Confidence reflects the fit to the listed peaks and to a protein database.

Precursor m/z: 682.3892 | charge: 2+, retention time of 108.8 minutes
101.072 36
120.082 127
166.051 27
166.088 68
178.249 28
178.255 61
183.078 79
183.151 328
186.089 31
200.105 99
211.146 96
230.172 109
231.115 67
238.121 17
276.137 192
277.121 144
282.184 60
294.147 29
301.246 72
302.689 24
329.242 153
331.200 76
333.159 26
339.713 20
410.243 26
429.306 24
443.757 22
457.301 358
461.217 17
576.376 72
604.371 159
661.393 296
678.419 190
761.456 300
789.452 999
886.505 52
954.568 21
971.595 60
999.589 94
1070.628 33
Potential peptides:
* [TMT6plex]-VQFGQPIAQF | very strong, 99%
Elemental formula: C62[13C]4H99N14[15N]O16
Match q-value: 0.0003
Protein match: Acyl-CoA dehydrogenase domain protein (Dhaf_2863, B8FXG7)
Location: 269-278
Precursor neutral mass: 1362.764 Da
Cleavage: one end was not made by the enzyme
Residues whose order the peaks leave open: none
Assignments: 101.072 -> Imm-Q, 120.082 -> Imm-F, 166.088 -> y1, 183.151 -> internal PI-28, 186.089 -> internal GQ, 200.105 -> internal AQ, 211.146 -> internal PI, 230.172 -> whole tag, 276.137 -> y2-18, 277.121 -> y2-17, 282.184 -> internal PIA, 294.147 -> y2, 301.246 -> a1, 329.242 -> b1, 333.159 -> internal QFG, 410.243 -> internal QPIA, 429.306 -> a2, 457.301 -> b2, 461.217 -> internal QFGQ, 576.376 -> a3, 604.371 -> b3, 661.393 -> b4, 761.456 -> a5, 789.452 -> b5, 886.505 -> b6, 971.595 -> a7, 999.589 -> b7, 1070.628 -> b8

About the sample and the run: Organism: Desulfitobacterium hafniense DCB-2. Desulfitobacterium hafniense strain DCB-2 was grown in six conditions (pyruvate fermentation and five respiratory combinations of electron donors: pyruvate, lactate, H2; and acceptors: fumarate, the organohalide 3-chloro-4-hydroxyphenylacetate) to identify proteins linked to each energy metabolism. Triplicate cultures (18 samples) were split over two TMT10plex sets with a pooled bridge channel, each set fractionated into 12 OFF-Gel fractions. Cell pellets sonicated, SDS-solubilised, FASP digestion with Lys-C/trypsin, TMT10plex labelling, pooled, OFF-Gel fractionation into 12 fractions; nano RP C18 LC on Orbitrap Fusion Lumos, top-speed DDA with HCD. Experimental condition: strain: DCB-2; material: cells; extract: OFF-Gel peptide fraction; fraction: 05. The digest was prepared with trypsin. Acquisition: HCD on Orbitrap Fusion Lumos.